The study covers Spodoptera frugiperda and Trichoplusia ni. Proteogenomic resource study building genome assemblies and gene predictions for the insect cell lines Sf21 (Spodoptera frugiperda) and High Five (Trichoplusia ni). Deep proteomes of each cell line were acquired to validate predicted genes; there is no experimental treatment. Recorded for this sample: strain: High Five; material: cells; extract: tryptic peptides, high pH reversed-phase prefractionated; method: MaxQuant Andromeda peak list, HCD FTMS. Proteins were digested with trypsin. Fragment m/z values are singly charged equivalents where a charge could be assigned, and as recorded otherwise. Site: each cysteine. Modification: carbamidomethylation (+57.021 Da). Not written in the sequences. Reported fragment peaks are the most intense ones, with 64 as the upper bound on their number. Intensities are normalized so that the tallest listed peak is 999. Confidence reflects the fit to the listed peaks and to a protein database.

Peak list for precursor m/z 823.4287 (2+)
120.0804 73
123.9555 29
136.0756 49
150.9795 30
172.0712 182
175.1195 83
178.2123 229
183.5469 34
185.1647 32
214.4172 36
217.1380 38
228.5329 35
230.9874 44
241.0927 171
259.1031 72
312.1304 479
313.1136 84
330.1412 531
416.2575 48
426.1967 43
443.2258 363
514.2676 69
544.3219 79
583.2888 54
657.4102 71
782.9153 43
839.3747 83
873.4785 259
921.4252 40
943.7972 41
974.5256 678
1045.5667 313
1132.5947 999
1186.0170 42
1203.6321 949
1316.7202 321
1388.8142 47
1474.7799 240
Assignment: [+43.0058]-QSALASATSELQQLR
Est. probability: 0.90
Formula: C67H116N22O26 | Calculated monoisotopic mass: 1644.8431 Da | Backbone bonds with an ion: 12 of 14 | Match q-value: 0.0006 | Precursor neutral mass: 1644.843 Da | Order not shown by the fragments: S9-E10, Q13-L14
Fragment annotation: y1 +R (175.1195) | y3 +QL (416.2575) | y4 +Q (544.3219) | y5 +L (657.4102) | y7 +SE (873.4785) | y8 +T (974.5256) | y9 +A (1045.5667) | y10 +S (1132.5947) | y11 +A (1203.6321) | y12 +L (1316.7202) | y14 +SA (1474.7799) | b1 +[+43.0058]-Q (172.0712) | b2 +S (259.1031) | b3 +A (330.1412) | b4 +L (443.2258) | b5 +A (514.2676) | b2-H2O (241.0927) | b3-H2O (312.1304) | b3-NH3 (313.1136) | b4-NH3 (426.1967) | b6-H2O (583.2888)